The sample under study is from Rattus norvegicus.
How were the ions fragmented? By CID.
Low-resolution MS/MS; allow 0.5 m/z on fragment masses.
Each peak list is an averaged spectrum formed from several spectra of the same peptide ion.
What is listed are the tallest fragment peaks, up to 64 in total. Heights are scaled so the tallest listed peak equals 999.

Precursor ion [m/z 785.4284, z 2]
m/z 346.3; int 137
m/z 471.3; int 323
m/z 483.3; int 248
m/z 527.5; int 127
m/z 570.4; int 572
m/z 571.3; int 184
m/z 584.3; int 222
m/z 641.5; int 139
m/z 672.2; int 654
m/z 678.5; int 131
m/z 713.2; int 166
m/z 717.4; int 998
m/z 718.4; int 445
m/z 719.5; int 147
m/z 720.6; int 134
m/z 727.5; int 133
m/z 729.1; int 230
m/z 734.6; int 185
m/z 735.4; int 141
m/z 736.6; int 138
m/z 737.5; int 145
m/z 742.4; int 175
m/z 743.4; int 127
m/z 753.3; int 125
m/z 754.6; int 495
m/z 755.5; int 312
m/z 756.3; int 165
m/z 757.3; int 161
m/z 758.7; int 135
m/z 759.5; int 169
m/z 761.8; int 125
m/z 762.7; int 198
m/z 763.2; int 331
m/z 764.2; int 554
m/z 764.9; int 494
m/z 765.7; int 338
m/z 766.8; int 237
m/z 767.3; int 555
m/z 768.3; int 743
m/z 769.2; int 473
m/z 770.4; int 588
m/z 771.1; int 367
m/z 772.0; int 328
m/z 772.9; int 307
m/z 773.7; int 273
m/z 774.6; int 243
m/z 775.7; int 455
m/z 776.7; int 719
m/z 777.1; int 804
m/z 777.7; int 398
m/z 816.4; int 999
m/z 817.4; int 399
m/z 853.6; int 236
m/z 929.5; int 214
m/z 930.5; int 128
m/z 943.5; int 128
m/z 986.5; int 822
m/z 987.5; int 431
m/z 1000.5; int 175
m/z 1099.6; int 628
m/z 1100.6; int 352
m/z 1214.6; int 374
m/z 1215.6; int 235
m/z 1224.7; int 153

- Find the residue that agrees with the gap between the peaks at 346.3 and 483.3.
  Between the peaks lies a gap of 137.0, matching histidine (H), for which the residue mass is 137.1.

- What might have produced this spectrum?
  #1 INKDLGIVFSHGNR [99%]

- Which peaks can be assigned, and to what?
  346.3 y(3) | 471.3 b(4) | 483.3 y(4) | 570.4 y(5) | 571.3 y(5) isotope | 584.3 b(5) | 641.5 b(6) or b(12)++ | 717.4 y(6) | 718.4 y(6) isotope | 729.1 y(13)++ | 737.5 b(7)-NH3 | 776.7 precursor-H2O++ | 816.4 y(7) | 817.4 y(7) isotope | 853.6 b(8) | 929.5 y(8) | 930.5 y(8) isotope | 986.5 y(9) | 987.5 y(9) isotope | 1000.5 b(9) | 1099.6 y(10) | 1100.6 y(10) isotope | 1214.6 y(11) | 1215.6 y(11) isotope | 1224.7 b(11)

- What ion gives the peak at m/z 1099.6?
  That's y(10) at m/z 1099.6, in other words the last 10 residues (LGIVFSHGNR), charge 1+.